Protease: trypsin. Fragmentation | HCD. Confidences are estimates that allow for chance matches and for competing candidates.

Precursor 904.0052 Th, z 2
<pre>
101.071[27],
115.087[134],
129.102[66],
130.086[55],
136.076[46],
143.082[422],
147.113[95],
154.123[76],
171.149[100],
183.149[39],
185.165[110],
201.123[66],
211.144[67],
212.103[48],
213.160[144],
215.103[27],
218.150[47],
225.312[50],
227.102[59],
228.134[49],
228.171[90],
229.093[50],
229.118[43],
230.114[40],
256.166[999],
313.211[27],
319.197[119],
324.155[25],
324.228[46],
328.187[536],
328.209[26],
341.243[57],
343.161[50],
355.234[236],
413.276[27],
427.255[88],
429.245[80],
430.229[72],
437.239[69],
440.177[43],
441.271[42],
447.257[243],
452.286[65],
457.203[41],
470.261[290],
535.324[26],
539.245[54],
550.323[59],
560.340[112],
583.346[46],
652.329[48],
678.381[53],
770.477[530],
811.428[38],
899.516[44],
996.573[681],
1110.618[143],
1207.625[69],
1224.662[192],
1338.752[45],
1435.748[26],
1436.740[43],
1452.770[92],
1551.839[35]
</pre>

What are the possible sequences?
[+43.0058]-VLVDINNPEPLIQTAK (90%)

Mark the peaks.
147.113: y1 | 218.150: y2 | 319.197: y3 | 447.257: y4 | 560.340: y5 | 770.477: y7 | 899.516: y8 | 996.573: y9 | 1110.618: y10 | 1224.662: y11 | 1452.770: y13 | 1551.839: y14 | 143.082: b1 | 256.166: b2 | 355.234: b3 | 470.261: b4 | 583.346: b5 | 811.428: b7 | 129.102: y1-H2O | 130.086: y1-NH3 | 201.123: y2-NH3 | 429.245: y4-H2O | 430.229: y4-NH3 | 1207.625: y11-NH3 | 1435.748: y13-NH3 | 115.087: a1 | 228.171: a2 | 183.149: int. PL-CO | 185.165: int. LV-CO | 211.144: int. PL | 212.103: int. NP | 213.160: int. LV | 215.103: int. VD | 227.102: int. PE | 228.134: int. IN | 229.093: int. NN | 229.118: int. DI | 230.114: int. QT | 324.155: int. PEP | 324.228: int. PLI | 328.187: int. LVD | 343.161: int. DIN | 437.239: int. PEPL | 441.271: int. LVDI | 452.286: int. PLIQ | 457.203: int. DINN | 550.323: int. PEPLI | 678.381: int. PEPLIQ | 101.071: imm Q | 1436.740: y13-NH3 isotope